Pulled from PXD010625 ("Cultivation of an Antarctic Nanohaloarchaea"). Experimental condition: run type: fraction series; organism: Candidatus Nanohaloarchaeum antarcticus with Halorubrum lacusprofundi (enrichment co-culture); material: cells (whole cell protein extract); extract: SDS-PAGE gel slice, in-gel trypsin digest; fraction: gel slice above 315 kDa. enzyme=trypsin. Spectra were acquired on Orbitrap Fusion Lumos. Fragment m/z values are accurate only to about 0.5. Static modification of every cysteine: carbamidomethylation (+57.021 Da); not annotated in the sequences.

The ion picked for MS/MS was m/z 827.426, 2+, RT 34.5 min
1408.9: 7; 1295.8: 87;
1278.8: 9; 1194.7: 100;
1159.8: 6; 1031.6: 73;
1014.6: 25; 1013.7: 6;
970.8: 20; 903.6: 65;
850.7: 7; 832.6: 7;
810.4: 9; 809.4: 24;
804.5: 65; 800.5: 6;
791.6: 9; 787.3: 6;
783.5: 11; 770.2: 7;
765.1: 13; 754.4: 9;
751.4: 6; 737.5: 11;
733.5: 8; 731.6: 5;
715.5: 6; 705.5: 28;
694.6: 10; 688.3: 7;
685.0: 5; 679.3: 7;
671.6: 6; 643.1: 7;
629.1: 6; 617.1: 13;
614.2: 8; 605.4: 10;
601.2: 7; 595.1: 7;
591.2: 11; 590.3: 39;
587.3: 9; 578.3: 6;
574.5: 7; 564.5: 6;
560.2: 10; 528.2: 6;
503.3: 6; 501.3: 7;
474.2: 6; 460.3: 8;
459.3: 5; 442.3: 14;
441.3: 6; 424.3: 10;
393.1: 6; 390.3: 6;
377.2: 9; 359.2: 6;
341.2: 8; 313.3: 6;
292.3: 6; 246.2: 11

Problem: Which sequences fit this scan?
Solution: SGTLTYQVVDSLTNR (prob. 0.99)

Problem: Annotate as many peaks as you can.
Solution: 1194.7: y10; 1295.8: y11; 1031.6: y9; 804.5: y7; 903.6: y8; 590.3: y5; 705.5: y6; 1014.6: y9-NH3; 442.3: b5-H2O; 591.2: y5 iso1; 246.2: b3; 605.4: b6-H2O; 460.3: b5; 733.5: b7-H2O; 341.2: b4-H2O; 832.6: b8-H2O; 1408.9: y12; 390.3: y3; 503.3: y4; 1013.7: y9-H2O; 751.4: b7; 359.2: b4

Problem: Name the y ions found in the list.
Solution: y3, y4, y5, y6, y7, y8, y9, y10, y11 and y12.

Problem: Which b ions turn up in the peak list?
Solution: b3, b4, b5 and b7.

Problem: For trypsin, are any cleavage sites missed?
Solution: None were missed.